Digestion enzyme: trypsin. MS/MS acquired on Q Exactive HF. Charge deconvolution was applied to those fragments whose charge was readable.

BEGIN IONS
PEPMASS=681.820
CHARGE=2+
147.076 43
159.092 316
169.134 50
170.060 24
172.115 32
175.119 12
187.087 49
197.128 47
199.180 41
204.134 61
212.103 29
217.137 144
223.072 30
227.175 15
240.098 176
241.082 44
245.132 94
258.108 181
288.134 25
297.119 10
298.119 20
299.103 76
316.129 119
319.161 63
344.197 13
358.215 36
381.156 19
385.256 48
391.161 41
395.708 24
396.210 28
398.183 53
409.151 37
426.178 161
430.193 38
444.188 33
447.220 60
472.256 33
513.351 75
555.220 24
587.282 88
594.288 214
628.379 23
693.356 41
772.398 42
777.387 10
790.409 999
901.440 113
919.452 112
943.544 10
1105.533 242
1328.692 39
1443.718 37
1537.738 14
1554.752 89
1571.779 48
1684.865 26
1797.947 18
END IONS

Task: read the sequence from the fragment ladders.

With m/z 681.820 and charge 2+, the precursor has a neutral mass of 1361.625 Da.

y series, C-terminal residue first, counted from water plus a proton (19.018):
y2 204.134: +185.116 = a gap that fits G + K (order open)
y3 319.161: +115.027 = D
y4 447.220: +128.059 = Q
y5 594.288: +147.068 = F
y6 693.356: +99.068 = V
y7 790.409: +97.053 = P
y8 919.452: +129.043 = E
y9 1105.533: +186.081 = W
Beyond the last y ion, up to the whole peptide (MH+): 257.10 = a gap that fits A + W, or E + Q (order open)

b ions in order from the N-terminus, measured from a proton (1.007):
b2 258.108: +257.101 = a gap that fits A + W, or E + Q (order open)
b3 444.188: +186.080 = W

So far the sequence reads <257.101>WEPVFQD<185.116>, with masses in place of the unread parts.

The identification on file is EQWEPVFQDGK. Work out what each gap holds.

257.101 = EQ (calculated 257.101)
185.116 = GK (calculated 185.116)
Calculated mass 1361.625 Da; observed 1361.625 Da.

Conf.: confident, 99%
Annotated peaks: 790.409 [y7], 159.092 [Imm-W], 1105.533 [y9], 594.288 [y5], 258.108 [b2], 240.098 [b2-H2O], 426.178 [b3-H2O], 316.129 [int. WE], 901.440 [y8-H2O], 919.452 [y8], 587.282 [int. PVFQD], 319.161 [y3], 204.134 [y2], 447.220 [y4], 169.134 [int. PV-CO], 197.128 [int. PV], 241.082 [b2-NH3], 772.398 [y7-H2O], 391.161 [int. FQD], 693.356 [y6], 430.193 [y4-NH3], 472.256 [int. PVFQ], 444.188 [b3], 288.134 [int. WE-CO], 395.708 [y7²⁺], 555.220 [b4-H2O], 298.119 [int. WE-H2O], 344.197 [int. PVF]